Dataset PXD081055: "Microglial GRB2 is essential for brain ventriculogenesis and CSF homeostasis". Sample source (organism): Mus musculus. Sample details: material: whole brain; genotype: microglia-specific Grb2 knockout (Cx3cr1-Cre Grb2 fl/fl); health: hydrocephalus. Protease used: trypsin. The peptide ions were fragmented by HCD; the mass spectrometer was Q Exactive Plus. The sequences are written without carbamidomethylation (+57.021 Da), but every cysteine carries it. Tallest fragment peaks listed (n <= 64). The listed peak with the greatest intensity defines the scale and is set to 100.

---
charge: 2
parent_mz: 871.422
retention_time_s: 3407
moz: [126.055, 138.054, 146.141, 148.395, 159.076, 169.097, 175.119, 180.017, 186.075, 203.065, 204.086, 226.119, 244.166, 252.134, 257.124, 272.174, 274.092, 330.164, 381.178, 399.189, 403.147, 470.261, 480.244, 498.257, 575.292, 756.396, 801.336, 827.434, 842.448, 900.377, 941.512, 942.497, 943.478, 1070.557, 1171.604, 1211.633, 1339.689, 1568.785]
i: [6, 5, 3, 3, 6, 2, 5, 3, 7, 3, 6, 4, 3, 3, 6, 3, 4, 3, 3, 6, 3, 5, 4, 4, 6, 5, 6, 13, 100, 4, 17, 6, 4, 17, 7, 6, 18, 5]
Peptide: SAEDPATEVPAVSQNAR
Probability correct: 99%
Elemental formula: C71H116N22O29
Theoretical neutral mass: 1740.8279 Da
Bond coverage: 8 of 16
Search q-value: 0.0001
Protein's organism: Mus musculus
Measured neutral mass: 1740.829 Da
Order not shown by the fragments: S1-A2, E3-D4, P5-A6, P10-V12, S13-A16
Ions assigned: 159.076 -> b2; 169.097 -> internal PA; 175.119 -> y1; 330.164 -> internal TEV; 399.189 -> internal PATE; 403.147 -> b4; 498.257 -> internal PATEV; 575.292 -> y5; 801.336 -> b8; 842.448 -> y8; 900.377 -> b9; 941.512 -> y9; 1070.557 -> y10; 1171.604 -> y11; 1339.689 -> y13